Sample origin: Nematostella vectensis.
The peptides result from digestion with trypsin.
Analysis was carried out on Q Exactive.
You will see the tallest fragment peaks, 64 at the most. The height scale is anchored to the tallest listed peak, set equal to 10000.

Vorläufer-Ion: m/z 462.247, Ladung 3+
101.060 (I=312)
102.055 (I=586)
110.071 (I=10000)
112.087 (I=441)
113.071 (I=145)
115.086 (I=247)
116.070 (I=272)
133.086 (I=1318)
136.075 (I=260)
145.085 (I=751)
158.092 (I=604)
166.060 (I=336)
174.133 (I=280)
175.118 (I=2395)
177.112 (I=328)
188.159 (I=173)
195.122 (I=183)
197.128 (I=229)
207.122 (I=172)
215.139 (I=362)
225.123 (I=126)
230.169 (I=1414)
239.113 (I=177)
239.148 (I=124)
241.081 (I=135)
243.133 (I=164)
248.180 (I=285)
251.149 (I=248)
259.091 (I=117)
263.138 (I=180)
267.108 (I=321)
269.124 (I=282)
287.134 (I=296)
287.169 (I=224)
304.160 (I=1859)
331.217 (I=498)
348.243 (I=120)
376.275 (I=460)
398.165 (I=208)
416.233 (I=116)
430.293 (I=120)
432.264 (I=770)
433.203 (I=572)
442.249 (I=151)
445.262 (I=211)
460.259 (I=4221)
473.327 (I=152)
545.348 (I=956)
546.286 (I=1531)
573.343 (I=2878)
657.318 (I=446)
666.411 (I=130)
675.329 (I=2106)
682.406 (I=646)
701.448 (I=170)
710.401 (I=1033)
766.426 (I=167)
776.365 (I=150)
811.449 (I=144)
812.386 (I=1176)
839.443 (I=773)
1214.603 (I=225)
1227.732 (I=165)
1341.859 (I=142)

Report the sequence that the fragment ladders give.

The uncharged mass of the precursor at m/z 462.247 (3+) is 1383.719 Da.

y series, read from the C-terminus, starting from water plus a proton (19.018):
y1 175.118: +156.100 = R
y2 304.160: +129.042 = E
y3 433.203: +129.043 = E
y4 546.286: +113.083 = L/I
y5 675.329: +129.043 = E
y6 812.386: +137.057 = H
How far from the last y ion to MH+? 572.34 = a stretch of undetermined residues

b ladder as read from the N-terminus, with a proton (1.007) as the base:
b1 331.217: +330.210 = T with the terminal +229.16
b2 460.259: +129.042 = E
b3 573.343: +113.084 = L/I
b4 710.401: +137.058 = H
b5 839.443: +129.042 = E

The peptide comes out as [+229.1629]-TEIHEIEER, calculated mass 1383.720 Da. Caveat: nothing in these steps tells L from I.

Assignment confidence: 99%
Assigned peaks:
| m/z | ion |
|---|---|
| 102.055 | imm. E |
| 110.071 | imm. H |
| 112.087 | imm. R-17 |
| 158.092 | y1-17 |
| 175.118 | y1 |
| 215.139 | internal-EI-28 |
| 225.123 | internal-EI-18 |
| 230.169 | cleaved tag |
| 239.113 | internal-HE-28 |
| 241.081 | internal-EE-18 |
| 243.133 | internal-EI |
| 251.149 | internal-IH |
| 259.091 | internal-EE |
| 267.108 | internal-HE |
| 287.134 | y2-17 |
| 304.160 | y2 |
| 331.217 | b1 |
| 432.264 | a2 |
| 433.203 | y3 |
| 442.249 | b2-18 |
| 460.259 | b2 |
| 545.348 | a3 |
| 546.286 | y4 |
| 573.343 | b3 |
| 657.318 | y5-18 |
| 675.329 | y5 |
| 682.406 | a4 |
| 710.401 | b4 |
| 811.449 | a5 |
| 812.386 | y6 |
| 839.443 | b5 |